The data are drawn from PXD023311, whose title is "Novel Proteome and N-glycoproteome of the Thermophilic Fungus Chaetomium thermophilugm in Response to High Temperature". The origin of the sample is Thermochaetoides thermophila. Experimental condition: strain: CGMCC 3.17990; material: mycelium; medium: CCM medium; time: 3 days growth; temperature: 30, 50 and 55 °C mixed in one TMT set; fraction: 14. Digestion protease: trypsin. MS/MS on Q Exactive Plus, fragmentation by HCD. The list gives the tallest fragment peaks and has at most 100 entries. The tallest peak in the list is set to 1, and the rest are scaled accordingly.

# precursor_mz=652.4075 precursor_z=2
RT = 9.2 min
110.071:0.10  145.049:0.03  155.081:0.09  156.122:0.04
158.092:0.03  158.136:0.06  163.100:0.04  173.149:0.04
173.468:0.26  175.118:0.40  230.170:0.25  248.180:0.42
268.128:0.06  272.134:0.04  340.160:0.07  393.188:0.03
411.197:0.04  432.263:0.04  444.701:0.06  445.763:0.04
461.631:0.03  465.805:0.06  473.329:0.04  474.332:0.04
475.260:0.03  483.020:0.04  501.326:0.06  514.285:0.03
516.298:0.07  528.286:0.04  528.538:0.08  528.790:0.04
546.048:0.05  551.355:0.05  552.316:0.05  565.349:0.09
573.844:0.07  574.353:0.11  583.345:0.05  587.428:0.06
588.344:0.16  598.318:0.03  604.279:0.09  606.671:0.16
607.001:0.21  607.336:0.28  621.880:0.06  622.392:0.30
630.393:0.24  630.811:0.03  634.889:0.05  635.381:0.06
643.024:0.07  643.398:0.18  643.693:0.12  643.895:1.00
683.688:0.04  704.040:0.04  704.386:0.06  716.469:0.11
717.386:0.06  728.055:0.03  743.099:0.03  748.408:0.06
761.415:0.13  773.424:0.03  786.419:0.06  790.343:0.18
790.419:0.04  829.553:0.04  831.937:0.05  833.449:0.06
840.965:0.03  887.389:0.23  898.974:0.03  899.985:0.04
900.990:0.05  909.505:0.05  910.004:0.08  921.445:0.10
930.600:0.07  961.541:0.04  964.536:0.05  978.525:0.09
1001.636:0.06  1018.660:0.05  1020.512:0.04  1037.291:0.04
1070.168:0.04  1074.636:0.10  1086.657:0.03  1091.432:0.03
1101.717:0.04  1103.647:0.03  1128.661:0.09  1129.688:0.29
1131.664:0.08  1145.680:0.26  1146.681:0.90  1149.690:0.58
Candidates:
  (tmt)-K(tmt)ELTAQR | 99%
Molecular formula: C51[13C]8H104N14[15N]2O16 | Calculated mass: 1302.8025 Da | Share of listed intensity explained: 27% | Backbone bonds with an ion: 6 of 6 | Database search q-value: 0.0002 | Order not shown by the fragments: none
Fragment ions: y1 (175.118); y4 (475.260); y5 (588.344); y6 (717.386); b1 (587.428); b2 (716.469); b3 (829.553); b4 (930.600); b4(2+) (465.805); b5 (1001.636); b5(2+) (501.326); b6 (1129.688); b6(2+) (565.349); y1-NH3 (158.092); precursor-H2O(2+) (643.398); precursor-NH3(2+) (643.895); cleaved tag (230.170)